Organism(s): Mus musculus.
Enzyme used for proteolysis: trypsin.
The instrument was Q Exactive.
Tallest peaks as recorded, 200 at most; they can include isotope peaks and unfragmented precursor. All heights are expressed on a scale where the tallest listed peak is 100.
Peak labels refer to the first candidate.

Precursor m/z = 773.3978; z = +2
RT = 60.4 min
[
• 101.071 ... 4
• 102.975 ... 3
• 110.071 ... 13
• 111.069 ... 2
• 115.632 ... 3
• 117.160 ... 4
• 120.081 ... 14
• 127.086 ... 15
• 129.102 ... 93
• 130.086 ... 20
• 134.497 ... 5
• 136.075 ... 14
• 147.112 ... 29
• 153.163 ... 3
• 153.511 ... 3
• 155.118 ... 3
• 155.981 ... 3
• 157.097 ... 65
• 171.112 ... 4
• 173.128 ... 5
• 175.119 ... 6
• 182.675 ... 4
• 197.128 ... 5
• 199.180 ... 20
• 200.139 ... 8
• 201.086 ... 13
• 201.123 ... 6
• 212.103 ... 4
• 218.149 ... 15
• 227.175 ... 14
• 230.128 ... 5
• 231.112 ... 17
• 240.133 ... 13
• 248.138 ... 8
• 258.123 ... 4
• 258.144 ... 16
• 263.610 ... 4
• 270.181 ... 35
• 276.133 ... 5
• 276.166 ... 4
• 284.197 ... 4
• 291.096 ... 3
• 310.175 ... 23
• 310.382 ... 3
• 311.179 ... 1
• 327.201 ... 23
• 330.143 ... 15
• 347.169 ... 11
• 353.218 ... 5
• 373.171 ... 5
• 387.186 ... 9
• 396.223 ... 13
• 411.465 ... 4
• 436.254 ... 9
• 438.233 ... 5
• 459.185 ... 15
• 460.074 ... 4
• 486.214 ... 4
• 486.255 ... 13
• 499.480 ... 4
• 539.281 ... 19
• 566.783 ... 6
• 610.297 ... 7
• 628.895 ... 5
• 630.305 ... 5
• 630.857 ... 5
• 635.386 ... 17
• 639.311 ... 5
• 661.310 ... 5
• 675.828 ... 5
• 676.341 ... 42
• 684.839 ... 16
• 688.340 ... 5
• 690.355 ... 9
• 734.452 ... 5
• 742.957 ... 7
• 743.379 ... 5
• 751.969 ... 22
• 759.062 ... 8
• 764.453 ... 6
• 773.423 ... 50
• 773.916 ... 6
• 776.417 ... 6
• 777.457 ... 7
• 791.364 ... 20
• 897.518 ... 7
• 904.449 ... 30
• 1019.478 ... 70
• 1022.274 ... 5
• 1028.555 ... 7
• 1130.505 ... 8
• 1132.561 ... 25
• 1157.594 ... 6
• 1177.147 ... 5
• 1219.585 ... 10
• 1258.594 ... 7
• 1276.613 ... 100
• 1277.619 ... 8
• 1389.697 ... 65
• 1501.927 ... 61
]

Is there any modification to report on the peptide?
Yes. Modification entry: carbamylation on the N-terminus.

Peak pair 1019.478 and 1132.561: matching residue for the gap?
Peak-to-peak difference 113.083; matches leucine or isoleucine (L/I), residue mass 113.084.

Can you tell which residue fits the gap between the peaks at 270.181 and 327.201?
The two peaks differ by 57.020; this matches glycine (G), residue mass 57.021.

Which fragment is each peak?
y11 at 1276.61 | a1 at 129.10 | y8 at 1019.48 | y12 at 1389.70 | b1 at 157.10 | y5 at 676.34 | b2 at 270.18 | y7 at 904.45 | y1 at 147.11 | y9 at 1132.56 | b3 at 327.20 | y2 at 310.18 | y6 at 791.36 | y1-NH3 at 130.09 | y4 at 539.28 | int LGS at 258.14 | imm Y at 136.08 | imm H at 110.07 | int LGS-H2O at 240.13 | b4-H2O at 396.22 | y10 at 1219.59 | y11 13C at 1277.62 | y11-H2O at 1258.59 | y10++ at 610.30 | y9++ at 566.78 | int SI at 201.12 | int SI-CO at 173.13 | y3 at 438.23 | int GSID at 373.17 | int LG at 171.11 | imm Q at 101.07 | y2 13C at 311.18

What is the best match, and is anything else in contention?
1. (+43.01)-LLGSIDIDHTQYK (probable, 85%)

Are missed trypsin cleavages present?
The peptide contains none.

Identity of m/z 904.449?
The annotation at m/z 904.449 is y7, which stands for the last 7 residues (IDHTQYK), charge 1+.